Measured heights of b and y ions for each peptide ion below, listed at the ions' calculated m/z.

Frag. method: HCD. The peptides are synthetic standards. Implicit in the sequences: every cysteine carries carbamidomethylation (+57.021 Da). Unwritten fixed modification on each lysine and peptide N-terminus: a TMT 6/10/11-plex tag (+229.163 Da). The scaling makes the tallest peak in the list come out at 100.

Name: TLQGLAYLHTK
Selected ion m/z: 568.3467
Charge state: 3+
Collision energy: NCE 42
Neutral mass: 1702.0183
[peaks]
307.695: I = 22 y3²⁺
331.218: I = 16 b1
364.237: I = 2 y4²⁺
376.276: I = 59 y1
444.302: I = 22 b2
445.768: I = 1 y5²⁺
477.323: I = 100 y2
572.361: I = 23 b3
614.382: I = 42 y3
629.382: I = 77 b4
727.466: I = 10 y4
742.466: I = 49 b5
813.503: I = 55 b6
890.530: I = 3 y5
961.567: I = 2 y6
976.567: I = 15 b7
1089.651: I = 4 b8

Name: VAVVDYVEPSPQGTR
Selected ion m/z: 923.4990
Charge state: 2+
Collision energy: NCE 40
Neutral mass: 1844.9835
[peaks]
175.119: I = 25 y1
276.167: I = 4 y2
329.239: I = 74 b1
333.188: I = 8 y3
400.276: I = 100 b2
461.247: I = 2 y4
499.344: I = 55 b3
558.299: I = 21 y5
567.283: I = 1 y10²⁺
598.413: I = 16 b4
645.331: I = 3 y6
713.440: I = 66 b5
742.384: I = 78 y7
871.427: I = 7 y8
876.503: I = 21 b6
970.495: I = 6 y9
975.571: I = 8 b7
1104.614: I = 7 b8
1133.559: I = 39 y10
1248.585: I = 8 y11
1347.654: I = 8 y12
1446.722: I = 4 y13
1517.759: I = 8 y14
1671.879: I = 1 b14

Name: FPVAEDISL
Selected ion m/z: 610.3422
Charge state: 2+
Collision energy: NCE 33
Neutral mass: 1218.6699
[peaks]
132.102: I = 7 y1
219.134: I = 30 y2
377.239: I = 13 b1
474.291: I = 2 b2
573.360: I = 25 b3
644.397: I = 23 b4
773.440: I = 10 b5
888.466: I = 100 b6
1001.551: I = 15 b7
1088.583: I = 2 b8

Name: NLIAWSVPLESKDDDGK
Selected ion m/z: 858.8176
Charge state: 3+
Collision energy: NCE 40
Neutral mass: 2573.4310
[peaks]
344.213: I = 99 b1
376.276: I = 8 y1
433.297: I = 72 y2
457.297: I = 100 b2
548.324: I = 22 y3
568.322: I = 3 y6²⁺
570.381: I = 70 b3
611.838: I = 9 y7²⁺
641.418: I = 65 b4
663.351: I = 16 y4
676.359: I = 3 y8²⁺
732.901: I = 2 y9²⁺
778.378: I = 9 y5
781.427: I = 28 y10²⁺
827.498: I = 15 b5
830.962: I = 3 y11²⁺
874.478: I = 2 y12²⁺
914.530: I = 19 b6
1013.598: I = 4 b7
1135.636: I = 2 y6
1222.668: I = 3 y7
1351.711: I = 2 y8
1561.847: I = 6 y10

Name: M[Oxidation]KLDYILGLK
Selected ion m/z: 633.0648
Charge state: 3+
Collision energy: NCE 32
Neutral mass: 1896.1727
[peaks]
376.276: I = 25 y1
481.791: I = 100 b4²⁺
489.360: I = 17 y2
546.381: I = 75 y3
563.323: I = 33 b5²⁺
619.865: I = 50 b6²⁺
659.465: I = 58 y4
676.407: I = 42 b7²⁺
704.917: I = 17 b8²⁺
760.994: I = 8 y9²⁺
761.459: I = 8 b9²⁺
772.549: I = 17 y5
935.613: I = 67 y6

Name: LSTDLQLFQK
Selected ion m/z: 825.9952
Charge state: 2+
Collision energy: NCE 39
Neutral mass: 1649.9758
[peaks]
343.254: I = 58 b1
376.276: I = 60 y1
430.286: I = 27 b2
504.334: I = 41 y2
531.334: I = 10 b3
646.361: I = 100 b4
651.403: I = 44 y3
759.445: I = 24 b5
764.487: I = 27 y4
887.504: I = 47 b6
892.545: I = 13 y5
1000.588: I = 24 b7
1005.629: I = 21 y6
1120.656: I = 6 y7
1147.656: I = 12 b8
1221.704: I = 5 y8
1275.715: I = 6 b9
1308.736: I = 14 y9

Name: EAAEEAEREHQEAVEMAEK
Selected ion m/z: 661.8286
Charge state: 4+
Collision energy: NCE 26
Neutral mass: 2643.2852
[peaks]
288.681: I = 2 y3²⁺
354.202: I = 2 y4²⁺
359.213: I = 3 b1
376.276: I = 36 y1
430.250: I = 3 b2
461.223: I = 5 b10³⁺
467.573: I = 2 y10³⁺
501.287: I = 3 b3
503.909: I = 36 b11³⁺
505.318: I = 45 y2
546.923: I = 100 b12³⁺
558.280: I = 2 b8²⁺
570.602: I = 99 b13³⁺
576.355: I = 52 y3
603.625: I = 10 b14³⁺
622.801: I = 10 b9²⁺
630.330: I = 7 b4
632.326: I = 2 y9²⁺
646.639: I = 22 b15³⁺

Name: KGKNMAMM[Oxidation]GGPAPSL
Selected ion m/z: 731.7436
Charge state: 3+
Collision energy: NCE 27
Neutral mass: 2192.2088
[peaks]
219.134: I = 9 y2
316.187: I = 100 y3
387.224: I = 2 y4
484.277: I = 4 y5
558.379: I = 1 b4²⁺
587.428: I = 2 b1
623.899: I = 2 b5²⁺
659.418: I = 3 b6²⁺
724.938: I = 7 b7²⁺
798.456: I = 6 b8²⁺
826.966: I = 4 b9²⁺
855.477: I = 20 b10²⁺
904.003: I = 2 b11²⁺
939.522: I = 46 b12²⁺

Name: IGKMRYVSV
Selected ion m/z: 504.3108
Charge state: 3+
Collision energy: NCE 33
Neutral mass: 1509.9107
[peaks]
118.086: I = 32 y1
205.118: I = 100 y2
343.254: I = 21 b1
379.270: I = 50 b3²⁺
444.791: I = 32 b4²⁺
522.841: I = 26 b5²⁺
584.839: I = 63 y8²⁺
604.373: I = 11 b6²⁺
653.907: I = 13 b7²⁺
697.423: I = 16 b8²⁺

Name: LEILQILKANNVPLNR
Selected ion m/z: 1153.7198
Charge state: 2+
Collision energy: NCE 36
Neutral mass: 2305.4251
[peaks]
175.119: I = 28 y1
343.254: I = 21 b1
472.297: I = 100 b2
499.299: I = 80 y4
585.381: I = 60 b3
598.367: I = 12 y5
627.878: I = 12 y9²⁺
698.465: I = 58 b4
804.991: I = 11 y12²⁺
826.524: I = 54 b5
855.040: I = 27 b11²⁺
897.490: I = 33 y8
904.574: I = 18 b12²⁺
939.608: I = 31 b6
1052.692: I = 21 b7
1254.748: I = 20 y9
1367.832: I = 18 y10